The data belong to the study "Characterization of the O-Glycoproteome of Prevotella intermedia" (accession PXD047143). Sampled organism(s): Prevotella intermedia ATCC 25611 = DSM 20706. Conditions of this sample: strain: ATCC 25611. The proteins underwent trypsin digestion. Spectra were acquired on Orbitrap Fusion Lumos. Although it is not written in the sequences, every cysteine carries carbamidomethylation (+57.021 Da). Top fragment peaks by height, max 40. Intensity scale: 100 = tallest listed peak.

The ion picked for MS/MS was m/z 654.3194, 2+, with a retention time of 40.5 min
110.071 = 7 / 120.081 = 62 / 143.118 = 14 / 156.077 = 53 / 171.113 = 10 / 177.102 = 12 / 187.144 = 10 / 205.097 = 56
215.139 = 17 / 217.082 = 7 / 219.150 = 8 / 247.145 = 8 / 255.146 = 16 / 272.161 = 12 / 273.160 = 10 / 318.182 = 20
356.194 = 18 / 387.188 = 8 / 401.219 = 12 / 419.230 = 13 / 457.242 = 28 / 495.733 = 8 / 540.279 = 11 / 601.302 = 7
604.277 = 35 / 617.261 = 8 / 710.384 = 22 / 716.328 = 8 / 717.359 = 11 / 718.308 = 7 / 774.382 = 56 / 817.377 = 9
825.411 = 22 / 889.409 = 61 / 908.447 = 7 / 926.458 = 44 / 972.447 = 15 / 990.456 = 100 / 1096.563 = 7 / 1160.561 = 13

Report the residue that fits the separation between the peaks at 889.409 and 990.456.
Gap: 101.047 | Match: threonine (T) | Residue mass: 101.048

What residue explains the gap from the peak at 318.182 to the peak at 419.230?
A difference of 101.048 is observed; it matches threonine (T), residue mass 101.048.

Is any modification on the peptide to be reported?
Yes: oxidation on M8.

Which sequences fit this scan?
FGITDGLM[+15.9949]TTVH [near certain, 99%]

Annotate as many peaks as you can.
immonium H (110.07), immonium F (120.08), internal GI-CO (143.12), y1+ (156.08), internal GI (171.11), a2+ (177.10), internal IT-CO (187.14), b2+ (205.10), internal IT (215.14), internal TD (217.08), y2+ (255.15), internal GIT (272.16), b3+ (318.18), y3+ (356.19), internal GITD (387.19), b4-H2O+ (401.22), b4+ (419.23), y4+ (457.24), y9++ (495.73), y5-CH4SO+ (540.28), y5+ (604.28), y7-CH4SO+ (710.38), y6+ (717.36), y7+ (774.38), y8-CH4SO+ (825.41), y8+ (889.41), y9-CH4SO+ (926.46), y9-H2O+ (972.45), y9+ (990.46), y11-CH4SO+ (1096.56), y11+ (1160.56)

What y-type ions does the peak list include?
y1, y2, y3, y4, y5, y6, y7, y8, y9 and y11.

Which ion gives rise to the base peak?
The annotation at m/z 990.456 is y9+, which stands for the last 9 residues (TDGLMTTVH), charge 1+.